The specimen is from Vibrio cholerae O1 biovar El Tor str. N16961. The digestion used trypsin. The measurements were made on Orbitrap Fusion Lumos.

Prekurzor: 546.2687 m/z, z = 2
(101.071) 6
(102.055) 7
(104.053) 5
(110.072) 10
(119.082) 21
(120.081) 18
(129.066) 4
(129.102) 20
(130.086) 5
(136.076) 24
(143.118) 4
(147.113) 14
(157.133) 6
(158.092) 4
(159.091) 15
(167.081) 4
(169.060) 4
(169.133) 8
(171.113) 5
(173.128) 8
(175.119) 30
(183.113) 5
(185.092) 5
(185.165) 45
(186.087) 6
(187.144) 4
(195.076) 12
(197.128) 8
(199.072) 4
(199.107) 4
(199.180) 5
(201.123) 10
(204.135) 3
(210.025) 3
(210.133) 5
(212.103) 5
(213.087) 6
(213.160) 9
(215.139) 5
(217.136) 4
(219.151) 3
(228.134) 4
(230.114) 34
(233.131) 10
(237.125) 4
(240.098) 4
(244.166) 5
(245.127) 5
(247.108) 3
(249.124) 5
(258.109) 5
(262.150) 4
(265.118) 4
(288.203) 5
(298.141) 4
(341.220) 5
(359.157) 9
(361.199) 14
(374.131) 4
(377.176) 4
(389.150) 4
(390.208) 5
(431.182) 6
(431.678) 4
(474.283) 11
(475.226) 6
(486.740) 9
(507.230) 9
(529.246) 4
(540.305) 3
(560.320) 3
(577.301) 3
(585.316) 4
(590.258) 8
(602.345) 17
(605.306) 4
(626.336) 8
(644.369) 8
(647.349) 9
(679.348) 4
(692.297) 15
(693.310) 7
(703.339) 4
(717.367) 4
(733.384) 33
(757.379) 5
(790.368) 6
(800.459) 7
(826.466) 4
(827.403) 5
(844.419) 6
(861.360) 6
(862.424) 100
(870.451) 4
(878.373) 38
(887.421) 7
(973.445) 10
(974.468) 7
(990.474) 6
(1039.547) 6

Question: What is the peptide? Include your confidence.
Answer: TQEMQLWR
Certainty: very high

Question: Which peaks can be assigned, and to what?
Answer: y1+ at 175.119, y2+ at 361.199, y3+ at 474.283, y4+ at 602.345, y5+ at 733.384, y6+ at 862.424, b2+ at 230.114, b3+ at 359.157, y1-NH3+ at 158.092, y4-NH3+ at 585.316, y6-H2O+ at 844.419, y7-H2O++ at 486.740, b2-H2O+ at 212.103, b2-NH3+ at 213.087, internal QEM at 389.150, immonium Q at 101.071, immonium E at 102.055, immonium M at 104.053, immonium W at 159.091

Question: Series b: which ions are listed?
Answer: b2 and b3.

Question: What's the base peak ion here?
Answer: The m/z 862.424 peak is y6+, meaning the last 6 residues (EMQLWR), charge 1+.